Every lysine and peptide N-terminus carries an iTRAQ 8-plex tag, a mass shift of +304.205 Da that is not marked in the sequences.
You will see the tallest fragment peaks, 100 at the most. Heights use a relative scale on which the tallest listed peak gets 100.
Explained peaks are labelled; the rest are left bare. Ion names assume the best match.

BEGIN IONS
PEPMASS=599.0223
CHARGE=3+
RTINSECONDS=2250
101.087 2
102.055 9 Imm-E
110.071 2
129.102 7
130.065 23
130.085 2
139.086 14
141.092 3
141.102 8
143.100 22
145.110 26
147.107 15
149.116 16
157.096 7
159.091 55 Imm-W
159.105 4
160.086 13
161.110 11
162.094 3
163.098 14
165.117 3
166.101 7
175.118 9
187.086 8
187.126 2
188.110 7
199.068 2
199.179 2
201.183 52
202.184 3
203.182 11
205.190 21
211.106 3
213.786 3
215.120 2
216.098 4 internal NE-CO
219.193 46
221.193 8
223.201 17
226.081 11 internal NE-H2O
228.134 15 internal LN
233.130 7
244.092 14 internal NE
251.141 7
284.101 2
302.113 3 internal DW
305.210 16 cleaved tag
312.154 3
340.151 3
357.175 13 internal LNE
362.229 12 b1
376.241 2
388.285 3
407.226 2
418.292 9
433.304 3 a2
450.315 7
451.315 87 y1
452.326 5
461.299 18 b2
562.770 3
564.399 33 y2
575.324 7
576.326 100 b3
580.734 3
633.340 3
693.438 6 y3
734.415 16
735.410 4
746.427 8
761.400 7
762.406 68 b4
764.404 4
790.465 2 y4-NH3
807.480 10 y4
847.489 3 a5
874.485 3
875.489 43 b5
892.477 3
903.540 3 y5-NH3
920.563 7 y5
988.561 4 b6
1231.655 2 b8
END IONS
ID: GVDWILNEIK - 99%
Modifications: only the fixed ones
Molecular formula: C69[13C]14H135N19[15N]2O22
Monoisotopic mass: 1794.0501 Da
Precursor error: -2.8 ppm
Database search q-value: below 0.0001
Neutral mass: 1794.045 Da
Order not shown by the fragments: none

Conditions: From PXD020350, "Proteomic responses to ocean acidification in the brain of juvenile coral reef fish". Organism: Acanthochromis polyacanthus. Conditions of this sample: material: whole brain; time: juvenile, 5 weeks old; extract: protein, tryptic peptides, SCX fractionated; mixed channels: control and elevated CO2 (short-term, long-term, inter-generational) for sensitive and tolerant parental phenotypes. Digest: trypsin. The mass spectrometer was Q Exactive HF.